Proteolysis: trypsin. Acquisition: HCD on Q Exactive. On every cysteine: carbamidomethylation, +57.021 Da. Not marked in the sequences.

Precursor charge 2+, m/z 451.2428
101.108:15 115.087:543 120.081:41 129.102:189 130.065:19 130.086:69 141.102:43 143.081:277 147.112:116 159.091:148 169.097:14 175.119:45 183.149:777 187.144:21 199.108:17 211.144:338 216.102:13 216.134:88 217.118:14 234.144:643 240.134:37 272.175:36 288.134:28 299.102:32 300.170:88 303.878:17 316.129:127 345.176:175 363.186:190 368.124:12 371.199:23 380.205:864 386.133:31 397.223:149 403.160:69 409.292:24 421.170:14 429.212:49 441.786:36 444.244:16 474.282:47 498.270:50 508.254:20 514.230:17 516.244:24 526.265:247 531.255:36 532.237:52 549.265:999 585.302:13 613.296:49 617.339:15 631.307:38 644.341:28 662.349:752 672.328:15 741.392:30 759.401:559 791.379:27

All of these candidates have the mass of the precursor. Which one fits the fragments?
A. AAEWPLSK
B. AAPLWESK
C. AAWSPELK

Answer: B
b and y ions matched to peaks: 5 for A, 9 for B and 4 for C.

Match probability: 0.99
Matched peaks: y1 +K (147.112), y2 +S (234.144), y3 +E (363.186), y4 +W (549.265), y5 +L (662.349), y6 +P (759.401), y6²⁺ (380.205), b2 +AA (143.081), b3 +P (240.134), y1-H2O (129.102), y1-NH3 (130.086), y2-H2O (216.134), y2-NH3 (217.118), y3-H2O (345.176), y4-H2O (531.255), y4-NH3 (532.237), y5-H2O (644.341), y6-H2O (741.392), y6-H2O²⁺ (371.199), a2 (115.087), internal AP-CO (141.102), internal AP (169.097), internal PL-CO (183.149), internal PL (211.144), internal LW-CO (272.175), internal WE-CO (288.134), internal LW (300.170), internal WE (316.129), internal PLW (397.223), internal WES (403.160), internal LWE (429.212), internal LWES (516.244), internal PLWE (526.265), internal PLWES (613.296), immonium K (101.108), immonium W (159.091)